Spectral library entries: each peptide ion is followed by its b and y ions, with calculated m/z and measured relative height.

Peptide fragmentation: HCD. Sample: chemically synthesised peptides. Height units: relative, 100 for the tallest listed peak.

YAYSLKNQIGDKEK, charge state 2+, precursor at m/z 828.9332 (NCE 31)
147.113 11 y1
235.108 87 b2
276.155 42 y2
398.171 35 b3
404.250 66 y3
485.203 46 b4
576.299 66 y5
586.835 27 y10(2+)
630.351 47 y11(2+)
689.383 41 y6
711.883 100 y12(2+)
747.402 40 y13(2+)
755.880 45 b13(2+)
817.441 19 y7
931.484 87 y8
968.484 16 b8
1059.579 69 y9
1081.568 29 b9
1172.663 27 y10
1253.616 24 b11
1259.695 60 y11

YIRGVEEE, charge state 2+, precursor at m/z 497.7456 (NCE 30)
148.060 100 y1
277.103 6 y2
277.155 4 b2
359.698 4 b6(2+)
424.219 4 b7(2+)
433.256 11 b3
490.277 4 b4
589.346 37 b5
718.388 96 b6
831.421 7 y7
847.431 65 b7

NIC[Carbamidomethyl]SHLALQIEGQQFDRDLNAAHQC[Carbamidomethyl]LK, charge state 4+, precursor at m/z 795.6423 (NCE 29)
147.113 21 y1
228.134 32 b2
260.197 9 y2
343.176 16 y5(2+)
363.174 8 b6(2+)
378.695 5 y6(2+)
388.165 8 b3
398.692 11 b7(2+)
414.213 5 y7(2+)
420.228 24 y3
455.234 13 b8(2+)
471.235 9 y8(2+)
519.263 31 b9(2+)
527.777 11 y9(2+)
548.286 28 y4
575.805 11 b10(2+)
612.256 15 b5
615.300 4 y15(3+)
634.308 18 y16(3+)
640.327 4 b11(2+)
663.341 12 y11(2+)
677.322 13 y17(3+)
685.345 39 y5
715.016 7 y18(3+)
720.854 7 y12(2+)
725.340 31 b6
756.382 24 y6
794.388 26 y13(2+)
795.397 44 y20(3+)
796.896 100 b14(2+)
827.419 13 y7
832.408 5 b22(3+)
858.418 31 y14(2+)
902.457 15 y23(3+)
909.461 56 b8
922.447 16 y15(2+)
931.468 9 y24(3+)
941.462 16 y8
950.958 96 y16(2+)
974.124 5 b25(3+)
984.812 22 y25(3+)
1015.479 88 y17(2+)
1022.506 6 y26(3+)
1037.520 56 b9
1054.546 14 y9
1063.508 25 b18(2+)
1072.021 42 y18(2+)
1136.050 21 y19(2+)
1150.604 11 b10
1192.592 8 y20(2+)
1212.590 5 b21(2+)
1228.111 16 y21(2+)
1248.108 6 b22(2+)
1279.646 5 b11

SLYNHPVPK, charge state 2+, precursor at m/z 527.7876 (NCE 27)
147.113 8 y1
201.123 40 b2
244.166 100 y2
289.176 1 y5(2+)
343.234 4 y3
346.198 4 y6(2+)
364.187 7 b3
406.208 2 b7(2+)
427.730 69 y7(2+)
440.287 38 y4
454.735 2 b8(2+)
478.230 3 b4
484.272 20 y8(2+)
577.346 17 y5
615.289 28 b5
691.389 30 y6
712.341 7 b6
811.410 61 b7
854.452 91 y7
908.462 2 b8
967.536 1 y8

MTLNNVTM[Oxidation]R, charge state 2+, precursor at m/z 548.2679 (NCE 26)
175.119 11 y1
233.095 66 b2
318.660 1 y5(2+)
322.154 10 y2
346.180 6 b3
375.682 6 y6(2+)
423.202 72 y3
432.224 57 y7(2+)
460.222 11 b4
482.748 31 y8(2+)
522.270 27 y4
574.265 7 b5
636.313 51 y5
673.334 7 b6
750.356 100 y6
774.381 1 b7
863.440 81 y7
964.488 30 y8

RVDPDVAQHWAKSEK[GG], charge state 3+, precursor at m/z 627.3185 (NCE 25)
261.156 48 y1
371.204 60 b3
377.198 13 b7(2+)
441.227 9 b8(2+)
477.230 12 y3
500.254 50 y7(2+)
509.757 100 b9(2+)
564.283 16 y8(2+)
583.283 60 b5
602.797 43 b10(2+)
605.325 25 y4
638.315 26 b11(2+)
649.336 87 y10(2+)
676.362 53 y5
682.352 20 b6
702.363 18 b12(2+)
753.389 28 b7
755.376 89 y12(2+)
810.400 46 b14(2+)
862.442 73 y6
881.448 65 b8
999.501 35 y7
1018.506 10 b9

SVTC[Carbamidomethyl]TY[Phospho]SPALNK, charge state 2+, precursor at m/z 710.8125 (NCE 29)
147.113 8 y1
187.108 44 b2
261.156 32 y2
288.155 20 b3
374.240 17 y3
445.277 3 y4
448.186 3 b4
487.223 5 y8(2+)
542.330 34 y5
549.234 1 b5
567.238 49 y9(2+)
617.762 63 y10(2+)
629.362 32 y6
872.391 51 y7
879.295 2 b7
973.439 100 y8
1047.385 1 b9
1133.470 33 y9
1160.469 2 b10
1234.517 48 y10

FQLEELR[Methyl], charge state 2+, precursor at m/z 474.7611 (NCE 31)
189.135 12 y1
276.134 29 b2
302.219 10 y2
431.261 11 y3
560.304 29 y4
673.388 100 y5
801.446 6 y6

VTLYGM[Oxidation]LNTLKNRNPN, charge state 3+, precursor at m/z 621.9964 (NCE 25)
133.061 2 y1
201.123 31 b2
230.114 2 y2
314.207 4 b3
477.271 2 b4
535.789 2 y9(2+)
592.331 3 y10(2+)
614.300 2 y5
665.848 5 y11(2+)
694.359 71 y12(2+)
742.395 2 y6
775.891 100 y13(2+)
832.433 86 y14(2+)
866.464 1 b15(2+)
882.957 25 y15(2+)